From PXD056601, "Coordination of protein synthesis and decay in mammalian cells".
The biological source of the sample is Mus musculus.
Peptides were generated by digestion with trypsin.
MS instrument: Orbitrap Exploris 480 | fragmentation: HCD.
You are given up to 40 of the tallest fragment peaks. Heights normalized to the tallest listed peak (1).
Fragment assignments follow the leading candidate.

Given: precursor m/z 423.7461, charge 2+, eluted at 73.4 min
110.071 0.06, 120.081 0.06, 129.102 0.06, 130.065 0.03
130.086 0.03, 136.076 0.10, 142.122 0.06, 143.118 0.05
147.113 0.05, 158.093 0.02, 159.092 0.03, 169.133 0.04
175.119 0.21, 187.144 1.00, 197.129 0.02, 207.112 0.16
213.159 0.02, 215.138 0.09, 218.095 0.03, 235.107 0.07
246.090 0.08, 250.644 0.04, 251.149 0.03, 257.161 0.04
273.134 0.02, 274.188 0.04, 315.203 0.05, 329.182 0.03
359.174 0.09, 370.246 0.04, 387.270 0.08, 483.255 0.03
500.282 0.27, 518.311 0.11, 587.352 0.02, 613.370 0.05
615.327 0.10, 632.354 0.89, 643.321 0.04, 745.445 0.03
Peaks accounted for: 158.09 = y1-NH3+, 175.12 = y1+, 187.14 = a2+, 197.13 = b2-H2O+, 213.16 = int(LV), 215.14 = b2+, 218.10 = int(NM-CO), 246.09 = int(NM), 251.15 = y4-NH3++, 257.16 = y2-NH3+, 274.19 = y2+, 329.18 = b3+, 359.17 = int(INM), 370.25 = y3-NH3+, 387.27 = y3+, 518.31 = y4+, 615.33 = y5-NH3+, 632.35 = y5+, 745.45 = y6+
Candidates, best first: {"TINMLVR": 0.99}
Modified residues: none; Calculated monoisotopic mass: 845.4793 Da; Matched intensity: 69%; Bond coverage: 6 of 6; Protein: Lanosterol synthase (Lss, Q8BLN5); Protein's organism: Mus musculus; Neutral mass: 845.478 Da